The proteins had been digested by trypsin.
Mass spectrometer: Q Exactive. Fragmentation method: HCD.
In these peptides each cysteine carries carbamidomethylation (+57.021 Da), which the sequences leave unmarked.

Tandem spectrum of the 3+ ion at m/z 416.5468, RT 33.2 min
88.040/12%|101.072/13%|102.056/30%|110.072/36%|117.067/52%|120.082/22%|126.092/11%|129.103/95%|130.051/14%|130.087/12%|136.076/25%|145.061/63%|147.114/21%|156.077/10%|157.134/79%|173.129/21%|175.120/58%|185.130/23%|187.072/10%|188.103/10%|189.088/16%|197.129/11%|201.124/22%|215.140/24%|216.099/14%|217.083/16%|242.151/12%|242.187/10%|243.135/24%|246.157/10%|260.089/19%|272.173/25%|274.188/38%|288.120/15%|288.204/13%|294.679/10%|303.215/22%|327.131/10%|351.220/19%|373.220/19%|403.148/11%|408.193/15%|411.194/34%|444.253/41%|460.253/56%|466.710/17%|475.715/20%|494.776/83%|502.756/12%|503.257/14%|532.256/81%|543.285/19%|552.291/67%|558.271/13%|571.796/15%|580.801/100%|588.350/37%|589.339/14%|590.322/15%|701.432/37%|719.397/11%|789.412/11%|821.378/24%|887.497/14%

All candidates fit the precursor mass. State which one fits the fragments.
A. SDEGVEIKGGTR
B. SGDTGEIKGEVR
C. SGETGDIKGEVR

B fits best. Matched b and y ions per candidate: 2 for A, 14 for B and 10 for C.

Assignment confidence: 0.99
Annotated peaks:
  175.120 y1
  274.188 y2
  460.253 y4
  588.350 y5
  294.679 y5++
  701.432 y6
  351.220 y6++
  887.497 y8
  444.253 y8++
  494.776 y9++
  552.291 y10++
  580.801 y11++
  145.061 b2
  260.089 b3
  543.285 y10-H2O++
  571.796 y11-H2O++
  117.067 a2
  187.072 int(GE)
  189.088 int(DT-CO)
  215.140 int(EI-CO)
  217.083 int(DT)
  242.187 int(IK)
  243.135 int(EI)
  288.120 int(TGE)
  403.148 int(DTGE)
  88.040 imm. D
  102.056 imm. E